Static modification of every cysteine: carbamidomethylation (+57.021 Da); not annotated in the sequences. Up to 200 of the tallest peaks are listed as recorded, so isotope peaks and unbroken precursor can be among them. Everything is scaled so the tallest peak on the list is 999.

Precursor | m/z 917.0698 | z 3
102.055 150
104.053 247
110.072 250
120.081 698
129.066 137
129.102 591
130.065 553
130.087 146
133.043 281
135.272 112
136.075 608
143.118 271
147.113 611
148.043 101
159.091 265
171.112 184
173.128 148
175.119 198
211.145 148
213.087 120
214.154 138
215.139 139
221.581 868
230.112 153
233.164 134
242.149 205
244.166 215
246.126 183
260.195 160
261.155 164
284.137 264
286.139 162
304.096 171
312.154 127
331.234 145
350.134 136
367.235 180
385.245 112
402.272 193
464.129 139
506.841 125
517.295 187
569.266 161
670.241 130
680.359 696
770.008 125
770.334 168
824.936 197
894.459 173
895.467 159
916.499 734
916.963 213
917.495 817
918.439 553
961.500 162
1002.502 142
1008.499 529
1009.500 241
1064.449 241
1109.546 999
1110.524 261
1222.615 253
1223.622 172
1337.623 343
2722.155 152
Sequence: (carb)-VADPWGGSYMMECLTNDVYDAALK
Probability correct: 0.90
Modifications: carbamylation on the N-terminus | Share of listed intensity explained: 40% | Source protein: Methylmalonyl-CoA mutase, mitochondrial (MMUT, P22033) | Organism: Homo sapiens | Neutral mass: 2748.188 Da | Residues the ladder does not order: V1-C13, D17-V18
Peak labels:
102.055 → immonium E
104.053 → immonium M
129.102 → y1-H2O
130.087 → y1-NH3
133.043 → immonium C(cam)
136.075 → immonium Y
147.113 → y1
159.091 → immonium W
260.195 → y2
331.234 → y3
350.134 → internal YDA
385.245 → y4-NH3
402.272 → y4
517.295 → y5
680.359 → y6
894.459 → y8
895.467 → y8 M+1
1008.499 → y9
1009.500 → y9 M+1
1109.546 → y10
1222.615 → y11
1223.622 → y11 M+1

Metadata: Material from Homo sapiens was analysed. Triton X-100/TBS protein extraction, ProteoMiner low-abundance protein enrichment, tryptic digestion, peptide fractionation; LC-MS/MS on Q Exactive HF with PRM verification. The sample: material: liver tissue; method: LC-MS/MS, Q Exactive HF. Proteolytic enzyme: trypsin. Fragmentation mode: HCD.